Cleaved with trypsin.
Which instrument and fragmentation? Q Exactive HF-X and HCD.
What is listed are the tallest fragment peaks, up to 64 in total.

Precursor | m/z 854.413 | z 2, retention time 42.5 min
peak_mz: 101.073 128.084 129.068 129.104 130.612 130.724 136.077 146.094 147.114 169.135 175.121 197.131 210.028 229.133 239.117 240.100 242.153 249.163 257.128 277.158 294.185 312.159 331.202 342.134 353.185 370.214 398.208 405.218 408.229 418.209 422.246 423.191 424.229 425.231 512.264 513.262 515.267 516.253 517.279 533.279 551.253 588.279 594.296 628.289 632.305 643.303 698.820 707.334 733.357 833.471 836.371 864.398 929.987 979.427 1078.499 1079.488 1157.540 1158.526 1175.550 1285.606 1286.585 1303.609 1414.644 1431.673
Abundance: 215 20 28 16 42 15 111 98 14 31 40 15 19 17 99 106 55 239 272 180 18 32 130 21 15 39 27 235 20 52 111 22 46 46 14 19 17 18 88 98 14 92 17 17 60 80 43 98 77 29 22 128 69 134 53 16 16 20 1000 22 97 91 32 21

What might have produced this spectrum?
  YLQQPVDMTDVNER	99%

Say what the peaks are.
y10 1175.550
internal-QQ 257.128
a2 249.163
b3 405.218
imm. Q 101.073
b2 277.158
y8 979.427
y7 864.398
imm. Y 136.077
b4 533.279
y12-H2O++ 707.334
y11-NH3 1286.585
y10++ 588.279
y11 1303.609
y4 517.279
y11-H2O++ 643.303
y6 733.357
y5 632.305
internal-LQ 242.153
y9 1078.499
y3 418.209
y1 175.121
internal-LQQ 370.214
internal-PVD 312.159
y12-NH3 1414.644
internal-PV-CO 169.135
y11-H2O 1285.606
y12 1431.673
y10-NH3 1158.526
b4-NH3 516.253
b4-H2O 515.267
internal-QQ-CO 229.133
y10-H2O 1157.540
internal-PV 197.131